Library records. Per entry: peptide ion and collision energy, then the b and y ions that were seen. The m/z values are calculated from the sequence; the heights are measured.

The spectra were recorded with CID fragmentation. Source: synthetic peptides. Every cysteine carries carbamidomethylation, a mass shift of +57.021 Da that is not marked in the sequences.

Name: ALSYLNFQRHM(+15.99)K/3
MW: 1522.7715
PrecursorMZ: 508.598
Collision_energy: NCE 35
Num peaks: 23
147.113 1 y1
185.128 5 b2
216.107 1 y3^2+
272.160 1 b3
294.148 1 y2
294.158 1 y4^2+
358.187 1 y5^2+
431.721 1 y6^2+
435.224 1 b4
488.743 3 y7^2+
545.285 3 y8^2+
547.293 1 b9^2+
548.308 1 b5
587.308 1 y4
615.823 1 b10^2+
626.816 9 y9^2+
662.351 1 b6
670.332 100 y10^2+
689.340 1 b11^2+
715.367 1 y5
726.874 2 y11^2+
937.478 1 b8
976.478 1 y7

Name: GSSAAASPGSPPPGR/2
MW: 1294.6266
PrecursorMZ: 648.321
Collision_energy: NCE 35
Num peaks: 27
232.093 1 b3
232.140 1 y2
303.130 2 b4
329.193 3 y3
374.167 5 b5
382.706 2 y8^2+
426.222 7 y9^2+
426.246 7 y4
445.204 11 b6
497.259 6 y11^2+
523.299 87 y5
532.236 34 b7
576.294 6 y13^2+
610.331 12 y6
619.810 5 y14^2+
667.352 2 y7
686.310 4 b9
764.405 100 y8
773.342 51 b10
851.437 43 y9
870.395 2 b11
922.474 26 y10
967.448 4 b12
993.511 6 y11
1064.501 2 b13
1064.548 2 y12
1121.522 2 b14

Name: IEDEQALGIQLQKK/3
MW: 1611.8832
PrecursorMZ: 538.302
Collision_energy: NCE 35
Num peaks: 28
243.134 7 b2
258.679 1 y4^2+
275.208 1 y2
322.708 1 y5^2+
358.161 1 b3
379.250 1 y6^2+
403.266 1 y3
407.761 1 y7^2+
464.303 1 y8^2+
487.203 1 b4
499.821 1 y9^2+
516.350 1 y4
563.851 2 y10^2+
615.262 1 b5
628.372 3 y11^2+
644.409 1 y5
685.886 100 y12^2+
686.299 100 b6
750.407 37 y13^2+
757.493 1 y6
799.383 1 b7
814.515 1 y7
856.405 1 b8
927.599 1 y8
969.489 1 b9
998.636 1 y9
1097.547 1 b10
1338.690 1 b12

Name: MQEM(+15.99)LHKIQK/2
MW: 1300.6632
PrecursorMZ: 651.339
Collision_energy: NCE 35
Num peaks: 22
260.106 22 b2
275.171 17 y2
327.208 2 y5^2+
383.750 1 y6^2+
388.255 43 y3
389.149 28 b3
457.268 9 y7^2+
457.715 9 b7^2+
514.257 15 b8^2+
516.350 58 y4
521.789 35 y8^2+
536.184 10 b4
578.286 100 b9^2+
585.819 24 y9^2+
766.493 25 y6
786.327 48 b6
913.529 24 y7
914.422 57 b7
1027.506 49 b8
1042.571 38 y8
1155.565 22 b9
1170.630 1 y9

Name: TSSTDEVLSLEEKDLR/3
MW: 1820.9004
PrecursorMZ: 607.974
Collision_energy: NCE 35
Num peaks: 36
175.119 1 y1
189.087 3 b2
266.166 1 y4^2+
276.119 1 b3
288.203 11 y2
330.687 1 y5^2+
377.167 1 b4
395.209 1 y6^2+
403.230 1 y3
451.751 1 y7^2+
492.194 1 b5
495.267 3 y8^2+
531.325 1 y4
551.809 5 y9^2+
601.343 3 y10^2+
621.236 1 b6
660.367 1 y5
665.864 6 y11^2+
710.346 1 b13^2+
720.305 1 b7
723.378 9 y12^2+
767.860 12 b14^2+
773.902 14 y13^2+
789.410 1 y6
817.418 100 y14^2+
824.402 1 b15^2+
833.389 1 b8
860.934 9 y15^2+
902.494 1 y7
920.421 1 b9
989.526 1 y8
1033.505 1 b10
1162.547 1 b11
1291.590 1 b12
1445.748 1 y12
1546.796 1 y13

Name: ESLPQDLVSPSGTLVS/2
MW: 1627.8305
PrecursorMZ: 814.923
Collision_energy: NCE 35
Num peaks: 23
318.202 1 y3
330.166 1 b3
427.219 1 b4
476.271 1 y5
555.277 1 b5
660.356 8 y7
670.304 1 b6
747.388 100 y8
783.388 4 b7
846.457 4 y9
882.457 100 b8
959.541 1 y10
969.489 7 b9
1066.542 1 b10
1074.568 1 y11
1153.573 1 b11
1202.626 1 y12
1210.595 1 b12
1299.679 3 y13
1311.643 1 b13
1412.763 1 y14
1424.727 1 b14
1499.795 1 y15